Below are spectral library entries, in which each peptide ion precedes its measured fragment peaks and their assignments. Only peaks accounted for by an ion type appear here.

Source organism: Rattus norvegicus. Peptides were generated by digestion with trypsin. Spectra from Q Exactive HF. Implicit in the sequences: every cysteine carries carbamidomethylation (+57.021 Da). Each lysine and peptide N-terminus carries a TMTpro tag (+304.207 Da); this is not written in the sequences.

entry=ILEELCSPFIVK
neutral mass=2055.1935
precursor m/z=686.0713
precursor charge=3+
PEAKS
picco 120.081 int. 33 [imm. F]
picco 185.092 int. 4 [int(SP)]
picco 217.134 int. 24 [int(PF-28)]
picco 245.129 int. 24 [int(PF)]
picco 305.215 int. 9 [whole tag]
picco 332.161 int. 7 [int(SPF)]
picco 358.213 int. 7 [int(PFI)]
picco 390.304 int. 4 [a1]
picco 418.299 int. 20 [b1]
picco 451.320 int. 67 [y1]
picco 531.383 int. 19 [b2]
picco 550.389 int. 74 [y2]
picco 660.426 int. 36 [b3]
picco 663.473 int. 37 [y3]
picco 761.473 int. 6 [a4]
picco 789.468 int. 100 [b4]
picco 810.541 int. 15 [y4]
picco 874.557 int. 4 [a5]
picco 902.552 int. 45 [b5]
picco 907.594 int. 30 [y5]
picco 994.626 int. 5 [y6]
picco 1034.588 int. 7 [a6]
picco 1062.583 int. 19 [b6]
picco 1121.622 int. 5 [a7]
picco 1131.605 int. 15 [b7-18]
picco 1149.615 int. 17 [b7]
$$$$
Est. probability: 0.99

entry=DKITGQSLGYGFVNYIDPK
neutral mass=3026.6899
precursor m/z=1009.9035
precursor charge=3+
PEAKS
picco 120.081 int. 2 [imm. F]
picco 136.076 int. 3 [imm. Y]
picco 250.119 int. 2 [int(NY-28)]
picco 278.114 int. 2 [int(NY)]
picco 305.214 int. 4 [whole tag]
picco 420.241 int. 5 [b1]
picco 451.320 int. 9 [y1]
picco 548.373 int. 100 [y2]
picco 663.400 int. 20 [y3]
picco 776.484 int. 10 [y4]
picco 852.544 int. 4 [b2]
picco 937.633 int. 2 [a3]
picco 939.542 int. 8 [y5]
picco 965.629 int. 6 [b3]
picco 1053.591 int. 10 [y6]
picco 1066.676 int. 6 [b4]
picco 1123.699 int. 4 [b5]
picco 1152.661 int. 4 [y7]
picco 1223.760 int. 3 [a6]
picco 1251.756 int. 15 [b6]
picco 1310.793 int. 3 [a7]
picco 1320.776 int. 6 [b7-18]
picco 1338.788 int. 17 [b7]
picco 1356.749 int. 3 [y9]
picco 1423.877 int. 7 [a8]
picco 1433.860 int. 5 [b8-18]
picco 1451.872 int. 17 [b8]
picco 1508.893 int. 32 [b9]
picco 1643.963 int. 13 [a10]
picco 1671.956 int. 21 [b10]
picco 1728.977 int. 40 [b11]
picco 1848.051 int. 21 [a12]
picco 1876.046 int. 26 [b12]
picco 1947.123 int. 2 [a13]
picco 1975.115 int. 15 [b13]
picco 2071.136 int. 4 [b14-18]
picco 2089.156 int. 18 [b14]
picco 2224.226 int. 3 [a15]
picco 2252.222 int. 6 [b15]
picco 2462.312 int. 2 [b17-18]
picco 2480.333 int. 5 [b17]
$$$$
Est. probability: 0.99

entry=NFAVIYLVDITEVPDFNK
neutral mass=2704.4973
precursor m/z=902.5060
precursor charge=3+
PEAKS
picco 120.081 int. 7 [imm. F]
picco 136.076 int. 26 [imm. Y]
picco 185.092 int. 2 [int(PD-28)]
picco 197.129 int. 2 [int(VP)]
picco 213.087 int. 5 [int(PD)]
picco 231.098 int. 2 [int(TE)]
picco 249.160 int. 3 [int(IY-28)]
picco 277.155 int. 6 [int(IY)]
picco 305.215 int. 7 [whole tag]
picco 312.156 int. 3 [int(VPD)]
picco 328.187 int. 3 [int(LVD)]
picco 330.166 int. 2 [int(DIT)]
picco 451.320 int. 17 [y1]
picco 491.250 int. 6 [int(YLVD)]
picco 565.363 int. 8 [y2]
picco 566.325 int. 3 [b2]
picco 637.363 int. 15 [b3]
picco 712.431 int. 14 [y3]
picco 736.432 int. 63 [b4]
picco 827.462 int. 5 [y4]
picco 849.515 int. 100 [b5]
picco 906.501 int. 2 [y5-18]
picco 907.485 int. 4 [y5-17]
picco 924.511 int. 79 [y5]
picco 1012.579 int. 71 [b6]
picco 1023.581 int. 7 [y6]
picco 1125.663 int. 33 [b7]
picco 1152.623 int. 3 [y7]
picco 1224.732 int. 10 [b8]
picco 1253.674 int. 5 [y8]
picco 1339.760 int. 11 [b9]
picco 1553.891 int. 2 [b11]
$$$$
Est. probability: 0.99